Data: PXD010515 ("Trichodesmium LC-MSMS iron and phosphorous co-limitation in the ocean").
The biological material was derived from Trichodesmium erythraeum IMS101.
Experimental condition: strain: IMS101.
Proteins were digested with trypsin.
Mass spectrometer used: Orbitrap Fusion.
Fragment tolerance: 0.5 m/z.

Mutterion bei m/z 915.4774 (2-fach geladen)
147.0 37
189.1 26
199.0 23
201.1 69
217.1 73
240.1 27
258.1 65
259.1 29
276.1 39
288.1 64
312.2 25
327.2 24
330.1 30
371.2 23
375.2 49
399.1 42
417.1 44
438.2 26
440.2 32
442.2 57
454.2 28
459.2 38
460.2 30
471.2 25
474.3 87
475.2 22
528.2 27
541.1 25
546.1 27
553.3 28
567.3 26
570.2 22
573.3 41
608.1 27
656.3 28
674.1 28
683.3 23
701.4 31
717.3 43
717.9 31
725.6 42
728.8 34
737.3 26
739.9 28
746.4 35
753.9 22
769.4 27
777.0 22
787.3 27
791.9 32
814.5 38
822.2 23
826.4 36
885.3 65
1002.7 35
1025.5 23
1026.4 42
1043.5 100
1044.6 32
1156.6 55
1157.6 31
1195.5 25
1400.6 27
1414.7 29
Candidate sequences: {"SEAEEQIQTLQVVVEK": 0.99}
Molecular formula: C78H132N20O30
Calculated monoisotopic mass: 1828.9418 Da
Precursor error: -0.9 ppm
Backbone bonds with an ion: 13 of 15
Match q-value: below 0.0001
From protein: GUN4-like (Tery_0174, Q11A08)
Location: 330-345
Protein's organism: Trichodesmium erythraeum
Residues the ladder does not order: S1-E2, Q8-T9
Marked peaks: y9 = 1043.5; y4 = 474.3; b2 = 217.1; b3 = 288.1; y10 = 1156.6; y3 = 375.2; b4 = 417.1; b4-H2O = 399.1; y5 = 573.3; y2 = 276.1; y7 = 814.5; y1 = 147.0; y9 iso1 = 1044.6; y10 iso1 = 1157.6; y6 = 701.4; b6-H2O = 656.3; b6 = 674.1; b7 = 787.3; b5-H2O = 528.2; b5 = 546.1; b7-H2O = 769.4; a2 = 189.1; y9-H2O = 1025.5; b2-H2O = 199.0; y6-H2O = 683.3; y4 iso1 = 475.2